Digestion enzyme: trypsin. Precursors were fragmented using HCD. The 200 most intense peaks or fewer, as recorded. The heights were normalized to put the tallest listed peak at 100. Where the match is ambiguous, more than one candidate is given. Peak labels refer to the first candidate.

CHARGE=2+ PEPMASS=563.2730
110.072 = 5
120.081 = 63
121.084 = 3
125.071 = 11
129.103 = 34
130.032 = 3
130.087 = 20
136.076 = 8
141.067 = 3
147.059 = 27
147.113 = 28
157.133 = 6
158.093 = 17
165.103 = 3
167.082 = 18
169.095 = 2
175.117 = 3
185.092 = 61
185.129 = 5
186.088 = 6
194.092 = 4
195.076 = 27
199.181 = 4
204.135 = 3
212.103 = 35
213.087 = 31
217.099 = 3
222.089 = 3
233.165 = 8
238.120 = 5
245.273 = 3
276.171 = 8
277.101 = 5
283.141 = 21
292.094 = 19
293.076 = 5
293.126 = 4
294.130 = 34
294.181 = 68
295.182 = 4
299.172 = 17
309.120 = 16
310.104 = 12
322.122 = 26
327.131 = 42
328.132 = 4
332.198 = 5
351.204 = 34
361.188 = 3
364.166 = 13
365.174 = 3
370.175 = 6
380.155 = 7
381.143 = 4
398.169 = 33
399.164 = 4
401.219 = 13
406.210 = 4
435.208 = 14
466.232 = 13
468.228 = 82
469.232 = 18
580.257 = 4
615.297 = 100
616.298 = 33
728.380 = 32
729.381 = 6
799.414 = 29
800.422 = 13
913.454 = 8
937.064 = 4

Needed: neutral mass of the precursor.
It comes to 1124.531 Da, via (m/z − 1.00728) × 2.

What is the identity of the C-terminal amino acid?
That is lysine (K).

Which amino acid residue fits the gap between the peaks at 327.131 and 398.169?
They sit 71.038 apart, and that matches alanine (A) (residue mass 71.037).

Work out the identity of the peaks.
147.113 y1 +K; 294.181 y2 +F; 468.228 y3 +C(pam); 615.297 y4 +F; 728.380 y5 +I; 799.414 y6 +A; 913.454 y7 +N; 213.087 b2 +DP; 327.131 b3 +N; 398.169 b4 +A; 129.103 y1-H2O; 130.087 y1-NH3; 276.171 y2-H2O; 195.076 b2-H2O; 309.120 b3-H2O; 310.104 b3-NH3; 380.155 b4-H2O; 381.143 b4-NH3; 185.092 a2; 370.175 a4; 157.133 int. AI-CO; 158.093 int. NA-CO; 185.129 int. AI; 186.088 int. NA; 212.103 int. PN; 283.141 int. PNA; 299.172 int. NAI; 322.122 int. FC(pam); 332.198 int. AIF; 435.208 int. IFC(pam); 120.081 imm. F; 121.084 imm. F 13C; 295.182 y2 13C; 328.132 b3 13C; 469.232 y3 13C; 616.298 y4 13C; 729.381 y5 13C; 800.422 y6 13C

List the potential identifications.
DPNAIFC(pam)FK
Certainty: fairly confident

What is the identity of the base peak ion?
m/z 615.297, ion y4, the last 4 residues (FCFK), charge 1+.

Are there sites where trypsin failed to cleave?
No site was missed.

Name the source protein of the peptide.
Small ribosomal subunit protein eS24y (RPS24B, Q8LC83), residues 53 to 61 (other genes whose proteins hold it: 1).

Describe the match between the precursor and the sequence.
Taking 563.2735 as the calculated m/z, the error equals -0.9 ppm.